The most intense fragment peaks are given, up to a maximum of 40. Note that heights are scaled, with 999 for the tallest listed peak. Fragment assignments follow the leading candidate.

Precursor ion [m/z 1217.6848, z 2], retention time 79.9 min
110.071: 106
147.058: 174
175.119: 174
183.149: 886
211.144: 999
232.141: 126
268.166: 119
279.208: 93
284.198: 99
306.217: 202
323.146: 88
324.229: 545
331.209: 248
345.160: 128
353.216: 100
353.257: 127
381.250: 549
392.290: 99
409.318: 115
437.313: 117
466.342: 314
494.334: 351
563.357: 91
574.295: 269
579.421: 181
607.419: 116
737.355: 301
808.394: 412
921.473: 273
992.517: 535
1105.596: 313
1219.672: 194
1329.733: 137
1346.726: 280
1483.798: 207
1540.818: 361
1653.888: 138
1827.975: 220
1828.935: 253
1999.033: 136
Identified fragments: 175.119 (y1 +R); 232.141 (y2 +G); 331.209 (y3 +V); 574.295 (y6 +GGE); 737.355 (y7 +Y); 808.394 (y8 +A); 921.473 (y9 +L); 992.517 (y10 +A); 1105.596 (y11 +I); 1483.798 (y14 +HQL); 1540.818 (y15 +G); 211.144 (b2 +LP); 324.229 (b3 +I); 437.313 (b4 +L); 494.334 (b5 +G); 607.419 (b6 +I); 306.217 (b3-H2O); 183.149 (a2); 409.318 (a4); 466.342 (a5); 579.421 (a6); 284.198 (int. ILG); 323.146 (int. GHQ); 345.160 (int. GIC(pam)); 381.250 (int. PILG); 110.071 (immonium H)
Best candidate: LPILGIC(pam)LGHQLIALAYGGEVGR (more likely than not, 75%)

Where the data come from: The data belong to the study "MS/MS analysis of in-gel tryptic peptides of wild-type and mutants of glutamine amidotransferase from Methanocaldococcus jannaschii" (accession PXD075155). The sample derives from Methanocaldococcus jannaschii. The sample: material: purified recombinant glutamine amidotransferase, in-gel tryptic peptides; genotype: D110N substitution. Proteins were cut into peptides with trypsin. Data were collected on Q Exactive HF.